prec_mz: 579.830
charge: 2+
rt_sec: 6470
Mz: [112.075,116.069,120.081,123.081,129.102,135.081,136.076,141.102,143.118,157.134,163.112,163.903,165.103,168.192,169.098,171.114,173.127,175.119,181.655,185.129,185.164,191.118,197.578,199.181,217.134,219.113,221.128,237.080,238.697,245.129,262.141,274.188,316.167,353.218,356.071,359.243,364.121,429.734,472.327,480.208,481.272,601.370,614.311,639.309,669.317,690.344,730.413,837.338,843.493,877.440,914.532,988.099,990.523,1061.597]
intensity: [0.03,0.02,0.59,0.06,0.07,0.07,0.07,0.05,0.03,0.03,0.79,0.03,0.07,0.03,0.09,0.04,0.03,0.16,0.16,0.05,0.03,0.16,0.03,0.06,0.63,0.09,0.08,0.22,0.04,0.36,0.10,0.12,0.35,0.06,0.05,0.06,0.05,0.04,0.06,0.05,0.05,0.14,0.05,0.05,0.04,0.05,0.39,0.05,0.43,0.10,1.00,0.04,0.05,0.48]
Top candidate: PFALEELLAR [99%]
Modifications: none | Formula: C54H87N13O15 | Intensity explained: 63% | Bonds covered: 8 of 9 | Source protein: Response regulator MprA (mprA, P9WGM9) | Location: 104-113 | Organism: Mycobacterium tuberculosis
Annotated peaks:
mz,ion
120.081,immonium F
157.134,int. AL-CO
175.119,y1
185.129,int. AL
191.118,int. FA-CO
217.134,a2
219.113,int. FA
245.129,b2
316.167,b3
359.243,y3
472.327,y4
601.370,y5
669.317,b6-H2O
730.413,y6
843.493,y7
914.532,y8
1061.597,y9

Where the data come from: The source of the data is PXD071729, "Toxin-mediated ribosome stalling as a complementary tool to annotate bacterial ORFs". The origin of the sample is Mycobacterium tuberculosis H37Rv. Protease: trypsin. Instrument: Orbitrap Eclipse.